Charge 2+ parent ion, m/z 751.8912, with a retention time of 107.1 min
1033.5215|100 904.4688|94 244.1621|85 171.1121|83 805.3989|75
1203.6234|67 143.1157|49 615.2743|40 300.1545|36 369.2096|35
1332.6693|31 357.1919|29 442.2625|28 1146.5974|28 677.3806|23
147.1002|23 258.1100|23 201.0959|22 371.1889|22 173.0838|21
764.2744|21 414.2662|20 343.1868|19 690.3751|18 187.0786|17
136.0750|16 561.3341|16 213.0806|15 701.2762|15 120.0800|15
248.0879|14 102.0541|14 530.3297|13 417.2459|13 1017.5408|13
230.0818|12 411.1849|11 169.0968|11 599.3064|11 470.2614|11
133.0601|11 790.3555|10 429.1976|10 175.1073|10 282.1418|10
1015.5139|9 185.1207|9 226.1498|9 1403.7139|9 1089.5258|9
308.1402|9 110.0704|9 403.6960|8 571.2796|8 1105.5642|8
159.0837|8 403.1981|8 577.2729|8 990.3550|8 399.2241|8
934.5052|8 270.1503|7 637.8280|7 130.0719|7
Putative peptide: VAEGLEVDEFGLPK (confidence 99%)
PTMs: none
Formula: C68H107N15O23
Matched intensity: 62%
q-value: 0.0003
Protein: Charged multivesicular body protein 5 (HPBE_LOCUS25826, A0A183GT07)
Protein positions: 202-215
Taxon: Heligmosomoides polygyrus
Observed mass: 1501.768 Da
Order not fixed by the main ion series: G11-L12, P13-K14
Fragment matches:
- y2, 244.1621
- y4, 414.2662
- y5, 561.3341
- y6, 690.3751
- y7, 805.3989
- y8, 904.4688
- y9, 1033.5215
- y10, 1146.5974
- y11, 1203.6234
- y12, 1332.6693
- y13, 1403.7139
- b2, 171.1121
- b3, 300.1545
- b5, 470.2614
- b6, 599.3064
- b10, 1089.5258
- y9-18, 1015.5139
- b3-18, 282.1418
- a2, 143.1157
- a5, 442.2625
- internal AEG, 258.1100
- internal AEGL, 371.1889
- internal GLEV, 399.2241
- internal EGLE, 429.1976
- imm. E, 102.0541
- imm. F, 120.0800

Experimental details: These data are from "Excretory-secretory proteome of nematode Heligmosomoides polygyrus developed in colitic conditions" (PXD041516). The specimen is from Heligmosomoides polygyrus bakeri. The study compares the excretory-secretory proteins of Heligmosomoides polygyrus bakeri fourth-stage larvae, males and females, that developed in mice with dextran sulphate sodium-induced colitis or in untreated control mice. Larvae were collected six days after infection, cultured by sex, and their secreted proteins identified by LC-MS/MS. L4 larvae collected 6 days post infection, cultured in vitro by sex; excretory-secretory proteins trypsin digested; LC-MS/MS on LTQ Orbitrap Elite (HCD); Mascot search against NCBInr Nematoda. Conditions of this sample: material: excretory-secretory products; time: L4 stage (6 days post infection). Peptides were generated by digestion with trypsin. For these measurements the instrument was LTQ Orbitrap Elite.